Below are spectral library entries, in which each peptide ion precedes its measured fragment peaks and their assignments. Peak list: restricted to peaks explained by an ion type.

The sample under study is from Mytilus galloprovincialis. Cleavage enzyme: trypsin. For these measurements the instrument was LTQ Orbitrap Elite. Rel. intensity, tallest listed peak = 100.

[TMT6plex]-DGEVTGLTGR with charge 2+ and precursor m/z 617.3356
[
889.473=100 "y9+"
788.399=89 "b6+"
230.170=56 "tag ion"
531.260=46 "b3+"
1233.655=36 "precursor+"
175.119=32 "y1+"
630.329=32 "b4+"
901.479=28 "b7+"
731.380=26 "b5+"
873.488=21 "a7+"
345.197=20 "b1+"
158.092=18 "y1-NH3+"
703.413=17 "y7+"
316.162=13 "y3-NH3+"
602.333=12 "a4+"
604.341=11 "y6+"
503.294=10 "y5+"
112.087=8 "immonium R-NH3"
1002.521=8 "b8+"
215.114=8 "y2-NH3+"
503.265=8 "a3+"
232.141=7 "y2+"
871.458=7 "y9-H2O+"
102.055=6 "immonium E"
333.188=5 "y3+"
770.383=5 "b6-H2O+"
258.145=5 "internal VTG"
402.216=5 "b2+"
272.161=4 "internal TGL"
587.317=4 "y6-NH3+"
760.406=4 "a6+"
286.139=4 "internal GEV"
429.247=3 "y4-NH3+"
486.268=3 "y5-NH3+"
268.129=3 "internal GEV-H2O"
]
Probability: 99%

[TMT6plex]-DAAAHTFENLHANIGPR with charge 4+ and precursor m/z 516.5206
[
110.071=100 "immonium H"
627.358=41 "y6+"
558.308=38 "b4+"
487.271=30 "b3+"
764.415=20 "y7+"
556.321=11 "y5+"
221.129=9 "internal TF-CO"
416.235=8 "b2+"
230.171=8 "tag ion"
329.193=7 "y3+"
120.081=7 "immonium F"
175.119=7 "y1+"
312.167=7 "y3-NH3+"
345.198=6 "b1+"
255.145=6 "y2-NH3+"
530.314=5 "a4+"
249.124=5 "internal TF"
442.278=5 "y4+"
209.104=4 "internal AH"
388.240=4 "a2+"
877.501=4 "y8+"
277.119=3 "internal FE"
1102.574=3 "y10-H2O+"
459.278=3 "a3+"
539.296=2 "y5-NH3+"
186.087=2 "internal AN"
]
Probability: 99%

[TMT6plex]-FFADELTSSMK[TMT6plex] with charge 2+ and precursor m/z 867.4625
[
230.170=100 "tag ion"
710.370=51 "b4+"
839.418=31 "b5+"
349.244=30 "a1+"
377.238=28 "b1+"
1024.553=20 "y7+"
376.276=19 "y1+"
595.343=19 "b3+"
524.304=17 "b2+"
1357.675=16 "y10+"
782.424=16 "y5+"
952.492=11 "b6+"
496.312=11 "a2+"
]
Probability: 99%